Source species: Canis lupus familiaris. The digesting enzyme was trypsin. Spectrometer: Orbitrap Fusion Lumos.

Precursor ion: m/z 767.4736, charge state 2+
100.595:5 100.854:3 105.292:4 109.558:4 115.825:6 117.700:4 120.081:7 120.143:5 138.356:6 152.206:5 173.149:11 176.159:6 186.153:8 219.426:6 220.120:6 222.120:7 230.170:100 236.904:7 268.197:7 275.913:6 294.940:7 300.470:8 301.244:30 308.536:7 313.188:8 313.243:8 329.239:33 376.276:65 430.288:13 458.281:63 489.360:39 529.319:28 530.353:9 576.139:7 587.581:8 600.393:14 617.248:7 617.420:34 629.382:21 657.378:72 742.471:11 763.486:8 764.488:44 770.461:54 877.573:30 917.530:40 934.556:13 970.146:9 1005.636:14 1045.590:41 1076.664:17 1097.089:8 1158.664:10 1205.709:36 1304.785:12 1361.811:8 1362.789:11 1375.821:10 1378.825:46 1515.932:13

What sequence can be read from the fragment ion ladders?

From precursor m/z 767.4736 and charge 2+, the neutral mass comes to 1532.933 Da.

From a start of water plus a proton (19.018), the y ions read from the C-terminal end:
y1 376.276: +357.258 = K(+229.16)
y2 489.360: +113.084 = L/I
y3 617.420: +128.060 = Q
y4 764.488: +147.068 = F
y5 877.573: +113.085 = L/I
y6 1005.636: +128.063 = Q
y7 1076.664: +71.028 = A
y8 1205.709: +129.045 = E
Whole peptide (MH+) minus the last y ion: 328.23 = V with the terminal +229.16

b ladder from the N-terminus, baseline proton = 1.007:
b1 329.239: +328.232 = V with the terminal +229.16
b2 458.281: +129.042 = E
b3 529.319: +71.038 = A
b4 657.378: +128.059 = Q
b5 770.461: +113.083 = L/I
b6 917.530: +147.069 = F
b7 1045.590: +128.060 = Q
b8 1158.664: +113.074 = L/I
How far from the last b ion to MH+ minus water? 357.27 = K(+229.16)

Result: [TMT6plex]-VEAQLFQLK[TMT6plex], 1532.933 Da (calculated). The masses do not tell L from I, so that choice is not read from the ladders.

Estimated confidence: secure
Fragment ions: 120.081 = imm(F); 230.170 = intact tag; 301.244 = a1; 313.188 = AQL internal; 329.239 = b1; 376.276 = y1; 430.288 = a2; 458.281 = b2; 489.360 = y2; 529.319 = b3; 600.393 = y3-NH3; 617.420 = y3; 629.382 = a4; 657.378 = b4; 742.471 = a5; 764.488 = y4; 770.461 = b5; 877.573 = y5; 917.530 = b6; 1005.636 = y6; 1045.590 = b7; 1076.664 = y7; 1158.664 = b8; 1205.709 = y8